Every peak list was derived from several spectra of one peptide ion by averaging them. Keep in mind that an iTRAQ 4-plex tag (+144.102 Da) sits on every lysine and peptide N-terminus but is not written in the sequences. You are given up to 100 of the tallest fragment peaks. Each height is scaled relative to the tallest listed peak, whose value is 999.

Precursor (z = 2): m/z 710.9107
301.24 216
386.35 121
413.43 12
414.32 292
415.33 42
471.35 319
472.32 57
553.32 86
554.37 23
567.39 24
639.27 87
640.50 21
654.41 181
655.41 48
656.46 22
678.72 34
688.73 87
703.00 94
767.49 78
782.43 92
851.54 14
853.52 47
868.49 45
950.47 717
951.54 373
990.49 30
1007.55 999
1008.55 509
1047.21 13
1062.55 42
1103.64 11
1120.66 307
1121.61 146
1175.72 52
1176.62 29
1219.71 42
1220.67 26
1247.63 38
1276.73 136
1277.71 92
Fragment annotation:
ion	m/z
y5	553.32
y6	654.41
y7	782.43
y8	853.52
y9	950.47
y10	1007.55
y11	1120.66
y12	1219.71
b2	301.24
b3	414.32
b4	471.35
b6	639.27
b7	767.49
b8	868.49
b10	1062.55
b11	1175.72
y10-NH3	990.49
y11-NH3	1103.64
b8-NH3	851.54
a3	386.35
b3 M+1	415.33
b4 M+1	472.32
y5 M+1	554.37
y6 M+1	655.41
y9 M+1	951.54
y10 M+1	1008.55
y11 M+1	1121.61
b11 M+1	1176.62
y12 M+1	1220.67
Assignment: GVLGPAQTGHIAR, probability 99%
Mods: only the fixed ones; Chemical formula: C59[13C]3H105N20[15N]O17; Monoisotopic mass: 1419.8068 Da; Intensity explained: 90%; Stretches of unproven order: G9-H10, A12-R13

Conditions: The sample was sourced from Arabidopsis thaliana. Frag. method: CID. Fragment m/z values are accurate only to about 0.5.